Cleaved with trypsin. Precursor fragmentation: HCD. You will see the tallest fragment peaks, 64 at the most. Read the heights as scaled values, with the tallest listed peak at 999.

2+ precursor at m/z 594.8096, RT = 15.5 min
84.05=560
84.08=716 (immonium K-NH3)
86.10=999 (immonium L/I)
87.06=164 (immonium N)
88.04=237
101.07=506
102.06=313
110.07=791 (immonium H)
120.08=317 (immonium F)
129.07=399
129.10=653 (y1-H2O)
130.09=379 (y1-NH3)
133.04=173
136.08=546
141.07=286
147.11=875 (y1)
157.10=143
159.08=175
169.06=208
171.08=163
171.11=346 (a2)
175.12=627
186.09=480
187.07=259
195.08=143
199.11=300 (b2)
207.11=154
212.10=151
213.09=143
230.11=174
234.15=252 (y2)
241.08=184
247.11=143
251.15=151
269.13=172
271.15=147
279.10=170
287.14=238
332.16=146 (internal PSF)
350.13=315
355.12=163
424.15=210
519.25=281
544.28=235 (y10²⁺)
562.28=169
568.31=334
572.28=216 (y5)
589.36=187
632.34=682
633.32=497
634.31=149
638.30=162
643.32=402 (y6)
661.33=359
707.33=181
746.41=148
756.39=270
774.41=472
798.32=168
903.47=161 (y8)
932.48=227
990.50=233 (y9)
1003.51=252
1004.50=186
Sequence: TPSFIASHNSK
ID confidence: strong
Formula: C52H81N15O17; Monoisotopic mass: 1187.5935 Da; Error: +9.4 ppm; Explained intensity: 37%; Bond coverage: 7 of 10; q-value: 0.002; Neutral mass: 1187.605 Da